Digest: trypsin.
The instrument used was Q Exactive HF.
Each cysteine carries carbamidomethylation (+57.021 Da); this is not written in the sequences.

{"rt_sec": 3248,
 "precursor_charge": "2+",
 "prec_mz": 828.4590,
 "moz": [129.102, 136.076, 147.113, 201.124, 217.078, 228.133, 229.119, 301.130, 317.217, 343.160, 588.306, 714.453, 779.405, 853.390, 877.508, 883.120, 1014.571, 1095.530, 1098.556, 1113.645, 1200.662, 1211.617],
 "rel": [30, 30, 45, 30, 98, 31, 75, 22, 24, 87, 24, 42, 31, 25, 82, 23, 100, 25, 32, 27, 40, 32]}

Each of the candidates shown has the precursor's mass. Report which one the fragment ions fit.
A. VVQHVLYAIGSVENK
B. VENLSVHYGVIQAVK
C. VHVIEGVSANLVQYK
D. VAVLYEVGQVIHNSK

B fits best.

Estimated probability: 99%
Annotation: 1014.57 y9; 343.16 b3; 877.51 y8; 229.12 b2; 147.11 y1; 714.45 y7; 1200.66 y11; 1098.56 b10; 228.13 int NL; 779.41 b7; 129.10 y1-H2O; 201.12 a2; 136.08 Imm-Y; 1113.65 y10; 317.22 y3; 301.13 int HY